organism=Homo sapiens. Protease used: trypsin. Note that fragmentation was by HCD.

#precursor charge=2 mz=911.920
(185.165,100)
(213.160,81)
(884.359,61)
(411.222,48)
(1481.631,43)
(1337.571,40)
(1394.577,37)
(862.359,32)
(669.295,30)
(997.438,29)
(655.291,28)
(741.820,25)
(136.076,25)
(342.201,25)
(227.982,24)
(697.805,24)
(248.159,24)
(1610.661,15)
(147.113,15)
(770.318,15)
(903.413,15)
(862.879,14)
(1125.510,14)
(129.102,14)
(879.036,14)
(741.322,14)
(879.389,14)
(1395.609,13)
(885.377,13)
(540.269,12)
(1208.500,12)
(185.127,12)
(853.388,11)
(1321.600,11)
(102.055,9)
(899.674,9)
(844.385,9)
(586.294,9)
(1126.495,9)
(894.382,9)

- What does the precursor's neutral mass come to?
  Take the m/z, subtract 1.00728, multiply what remains by 2, and you get 1821.825 Da.

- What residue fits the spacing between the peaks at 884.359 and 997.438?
  With a residue mass of 113.084, leucine or isoleucine (L/I) matches the gap of 113.079.

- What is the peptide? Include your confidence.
  VIESGPDQLNDN[Deamidated]EYTK, very high, 99%

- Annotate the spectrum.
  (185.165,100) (a2)
(213.160,81) (b2)
(884.359,61) (y7)
(411.222,48) (y3)
(1481.631,43) (y13)
(1337.571,40) (y11)
(1394.577,37) (none)
(862.359,32) (none)
(669.295,30) (y11 2+)
(997.438,29) (y8)
(655.291,28) (y5)
(741.820,25) (none)
(136.076,25) (Imm-Y)
(342.201,25) (b3)
(227.982,24) (none)
(697.805,24) (y12 2+)
(248.159,24) (y2)
(1610.661,15) (y14)
(147.113,15) (y1)
(770.318,15) (y6)
(903.413,15) (prec-NH3 2+)
(862.879,14) (none)
(1125.510,14) (y9)
(129.102,14) (y1-H2O)
(879.036,14) (none)
(741.322,14) (y13 2+)
(879.389,14) (none)
(1395.609,13) (none)
(885.377,13) (none)
(540.269,12) (y4)
(1208.500,12) (none)
(185.127,12) (none)
(853.388,11) (y15-H2O 2+)
(1321.600,11) (none)
(102.055,9) (Imm-E)
(899.674,9) (none)
(844.385,9) (none)
(586.294,9) (none)
(1126.495,9) (none)
(894.382,9) (none)

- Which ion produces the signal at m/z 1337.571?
  What appears at m/z 1337.571 is y11, namely the last 11 residues (PDQLNDNEYTK), charge 1+.

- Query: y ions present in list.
  y1, y2, y3, y4, y5, y6, y7, y8, y9, y11, y12, y13 and y14.

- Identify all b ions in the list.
  b2 and b3.

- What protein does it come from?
  [Pyruvate dehydrogenase [acetyl-transferring]]-phosphatase 1, mitochondrial (PDP1, Q9P0J1), residues 368 to 383.